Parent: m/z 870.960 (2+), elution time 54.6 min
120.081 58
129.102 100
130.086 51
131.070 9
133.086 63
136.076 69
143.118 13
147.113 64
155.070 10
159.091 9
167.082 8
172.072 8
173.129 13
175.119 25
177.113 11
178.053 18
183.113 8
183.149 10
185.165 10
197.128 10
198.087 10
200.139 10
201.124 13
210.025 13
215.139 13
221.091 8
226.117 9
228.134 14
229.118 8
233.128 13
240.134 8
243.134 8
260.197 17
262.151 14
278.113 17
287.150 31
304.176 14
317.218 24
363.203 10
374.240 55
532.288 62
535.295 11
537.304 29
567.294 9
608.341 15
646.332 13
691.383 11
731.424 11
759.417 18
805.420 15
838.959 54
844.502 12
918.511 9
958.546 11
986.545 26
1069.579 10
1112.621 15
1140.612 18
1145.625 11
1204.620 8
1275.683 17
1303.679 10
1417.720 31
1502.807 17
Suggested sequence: FRLDNLLNM(ox)AYGGIK - 0.99
PTMs: oxidation on M9 | Formula: C78H125N21O22S | Theoretical neutral mass: 1739.9029 Da | Explained intensity: 70% | Bonds covered: 11 of 14 | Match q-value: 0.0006
Fragment matches:
ion	m/z
y1-H2O	129.102
immonium Y	136.076
y1	147.113
b4	532.288
immonium F	120.081
y4	374.240
precursor-CH4SO²⁺	838.959
y1-NH3	130.086
b2-NH3	287.150
b13-CH4SO	1417.720
y5	537.304
b8	986.545
y3	317.218
b6	759.417
b10-CH4SO	1140.612
y2	260.197
internal YGG	278.113
y8-CH4SO	805.420
y6	608.341
b2	304.176
internal NL	228.134
internal LD-CO	201.124
b5	646.332
y11-CH4SO	1145.625
a6	731.424
y7-CH4SO	691.383
a8	958.546
b9-CH4SO	1069.579
internal NL-CO	200.139
b11-CH4SO	1303.679
y9-CH4SO	918.511
b9²⁺	567.294
internal LD	229.118
internal YG	221.091
b10	1204.620

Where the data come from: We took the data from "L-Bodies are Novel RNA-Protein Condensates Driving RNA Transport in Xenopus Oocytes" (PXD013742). The sample was prepared from Xenopus laevis. Sample conditions: material: oocyte lysate, cross-linked, size-exclusion void-volume fractions; time: stage II oocyte. Proteolysis was carried out with trypsin. The instrument in this experiment was Q Exactive.